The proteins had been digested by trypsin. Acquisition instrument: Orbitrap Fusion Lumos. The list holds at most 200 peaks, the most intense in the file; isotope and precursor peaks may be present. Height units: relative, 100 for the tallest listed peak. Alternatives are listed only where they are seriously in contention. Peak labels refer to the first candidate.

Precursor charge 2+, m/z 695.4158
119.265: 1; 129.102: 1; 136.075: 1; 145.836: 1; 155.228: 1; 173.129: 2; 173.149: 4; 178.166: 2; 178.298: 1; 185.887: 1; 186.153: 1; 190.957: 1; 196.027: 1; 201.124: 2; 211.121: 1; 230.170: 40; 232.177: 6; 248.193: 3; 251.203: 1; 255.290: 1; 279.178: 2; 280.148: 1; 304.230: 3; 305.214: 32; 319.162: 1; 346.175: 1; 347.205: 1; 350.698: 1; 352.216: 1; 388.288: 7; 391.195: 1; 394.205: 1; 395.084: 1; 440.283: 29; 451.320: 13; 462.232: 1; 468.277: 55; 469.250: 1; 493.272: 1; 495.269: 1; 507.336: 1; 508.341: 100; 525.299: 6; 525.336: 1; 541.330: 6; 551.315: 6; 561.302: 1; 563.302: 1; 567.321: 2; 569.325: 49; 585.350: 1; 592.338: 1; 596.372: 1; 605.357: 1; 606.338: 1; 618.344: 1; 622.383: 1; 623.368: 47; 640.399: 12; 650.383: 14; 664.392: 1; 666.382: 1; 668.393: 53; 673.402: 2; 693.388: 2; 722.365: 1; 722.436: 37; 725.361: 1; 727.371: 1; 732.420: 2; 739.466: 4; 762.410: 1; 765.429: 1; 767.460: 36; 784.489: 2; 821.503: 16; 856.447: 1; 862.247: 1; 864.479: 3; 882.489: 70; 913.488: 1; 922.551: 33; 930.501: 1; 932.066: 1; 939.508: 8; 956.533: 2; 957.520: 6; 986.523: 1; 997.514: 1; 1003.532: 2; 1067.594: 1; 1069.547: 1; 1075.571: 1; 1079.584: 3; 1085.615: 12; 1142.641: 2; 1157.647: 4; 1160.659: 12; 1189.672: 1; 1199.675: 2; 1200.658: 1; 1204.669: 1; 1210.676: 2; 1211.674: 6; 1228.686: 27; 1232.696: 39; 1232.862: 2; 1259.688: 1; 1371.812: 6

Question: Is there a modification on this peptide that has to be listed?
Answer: Yes. Modification entry: a TMTpro tag on the N-terminus and a TMTpro tag on K7.

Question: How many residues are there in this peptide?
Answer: Residues: 7.

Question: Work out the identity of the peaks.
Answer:
- y2, 508.341
- b5, 882.489
- b1, 468.277
- b3, 668.393
- b2, 569.325
- y3, 623.368
- y4, 722.436
- b4, 767.460
- y6, 922.551
- whole tag, 305.214
- a1, 440.283
- y5, 821.503
- b3-H2O, 650.383
- y1, 451.320
- a3, 640.399
- b6, 939.508
- b2-H2O, 551.315
- a2, 541.330
- a4, 739.466
- b5-H2O, 864.479
- int(TV-CO), 173.129
- int(TV), 201.124
- y3-H2O, 605.357
- y3-NH3, 606.338
- immonium Y, 136.075

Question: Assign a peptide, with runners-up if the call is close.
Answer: [+304.2071]-YTVVDGK[+304.2071] (prob. 99%)

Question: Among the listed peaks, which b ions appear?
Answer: b1, b2, b3, b4, b5 and b6.

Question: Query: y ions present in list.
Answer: y1, y2, y3, y4, y5 and y6.

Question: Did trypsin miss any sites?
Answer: None were missed.